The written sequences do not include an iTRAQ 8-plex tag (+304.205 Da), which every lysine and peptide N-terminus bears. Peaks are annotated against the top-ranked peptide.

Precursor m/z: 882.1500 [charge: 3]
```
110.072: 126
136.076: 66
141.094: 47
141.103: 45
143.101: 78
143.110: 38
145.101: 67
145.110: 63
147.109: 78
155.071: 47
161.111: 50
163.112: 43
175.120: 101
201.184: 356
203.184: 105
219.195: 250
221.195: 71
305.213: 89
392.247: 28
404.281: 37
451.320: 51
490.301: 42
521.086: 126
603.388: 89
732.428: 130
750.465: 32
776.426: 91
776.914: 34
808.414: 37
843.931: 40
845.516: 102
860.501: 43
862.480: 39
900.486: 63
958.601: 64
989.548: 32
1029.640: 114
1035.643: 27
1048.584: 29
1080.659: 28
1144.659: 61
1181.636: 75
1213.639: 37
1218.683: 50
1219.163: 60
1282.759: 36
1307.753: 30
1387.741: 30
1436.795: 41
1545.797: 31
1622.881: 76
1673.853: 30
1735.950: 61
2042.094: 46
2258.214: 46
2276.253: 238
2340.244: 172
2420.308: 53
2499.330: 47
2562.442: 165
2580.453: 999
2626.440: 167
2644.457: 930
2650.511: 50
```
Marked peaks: 175.12 is y1 +R, 490.30 is y4 +LTT, 603.39 is y5 +I, 732.43 is y6 +E, 845.52 is y7 +I, 958.60 is y8 +L, 1029.64 is y9 +A, 1144.66 is y10 +D, 1387.74 is y12 +NE, 1545.80 is y14 +GT, 1673.85 is y16 +GA, 392.25 is b1 +S, 808.41 is b10(2+), 843.93 is b11(2+) +A, 900.49 is b12(2+) +L, 2042.09 is b14 +IE, 1035.64 is b5-CH4SO, 1307.75 is b8-CH4SO, 1436.80 is b9-CH4SO, 1735.95 is b12-CH4SO, 2644.46 is p, 305.21 is cleaved tag
Rank 1: SM[Oxidation]KGAGTNEDALIEILTTR - confident
Modifications: oxidation on M2
Formula: C98[13C]14H194N30[15N]2O38S
Monoisotopic mass: 2643.4363 Da
Precursor error: -3.1 ppm
Explained intensity: 33%
Cleavages seen: 12 of 18
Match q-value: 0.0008
Protein's organism: Homo sapiens
Measured neutral mass: 2643.428 Da
Residues the ladder does not order: M2-K3, G4-A5, G6-T7, N8-E9, L16-T18

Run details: The sample originates from Homo sapiens. Digestion of the proteins employed trypsin. Mass spectrometer used: Q Exactive. The peak lists were processed by MaxQuant, which moves fragments of known charge to their 1+ m/z.